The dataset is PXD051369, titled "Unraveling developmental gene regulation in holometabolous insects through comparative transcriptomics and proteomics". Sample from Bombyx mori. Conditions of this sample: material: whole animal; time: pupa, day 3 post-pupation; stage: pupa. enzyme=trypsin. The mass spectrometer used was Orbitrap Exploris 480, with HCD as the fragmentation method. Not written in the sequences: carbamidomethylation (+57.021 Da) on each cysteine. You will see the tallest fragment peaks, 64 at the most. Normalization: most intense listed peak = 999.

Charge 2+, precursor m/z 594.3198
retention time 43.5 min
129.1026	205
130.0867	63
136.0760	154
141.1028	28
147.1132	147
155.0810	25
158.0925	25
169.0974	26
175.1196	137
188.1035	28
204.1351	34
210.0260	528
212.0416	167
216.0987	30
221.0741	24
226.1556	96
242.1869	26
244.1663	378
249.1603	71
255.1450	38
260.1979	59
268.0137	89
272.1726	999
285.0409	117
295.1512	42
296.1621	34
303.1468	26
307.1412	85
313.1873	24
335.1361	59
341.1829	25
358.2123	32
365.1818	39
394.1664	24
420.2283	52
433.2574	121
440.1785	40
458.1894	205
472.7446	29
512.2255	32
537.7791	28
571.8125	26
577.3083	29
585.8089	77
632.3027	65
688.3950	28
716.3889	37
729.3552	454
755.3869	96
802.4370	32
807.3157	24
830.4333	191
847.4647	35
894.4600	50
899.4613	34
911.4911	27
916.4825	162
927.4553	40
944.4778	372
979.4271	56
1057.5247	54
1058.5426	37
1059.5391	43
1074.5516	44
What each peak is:
y1+ 147.1132
y2+ 244.1663
y3+ 358.2123
y6+ 755.3869
y7+ 911.4911
y8+ 1074.5516
y8++ 537.7791
b3+ 433.2574
b5+ 716.3889
b6+ 830.4333
b7+ 944.4778
b7++ 472.7446
y1-H2O+ 129.1026
y1-NH3+ 130.0867
y2-H2O+ 226.1556
y3-NH3+ 341.1829
y7-NH3+ 894.4600
y8-NH3+ 1057.5247
b7-NH3+ 927.4553
a2+ 249.1603
a5+ 688.3950
a6+ 802.4370
a7+ 916.4825
p-NH3++ 585.8089
PWNN internal 512.2255
immonium Y 136.0760
Ranked matches:
- IYRPWNNPK (0.99)
Mods: none | Share of listed intensity explained: 40% | Protein: Hemolymph protein 14 (HP14, I3WAD0) | Position in protein: 474-482 | Taxon: Bombyx mori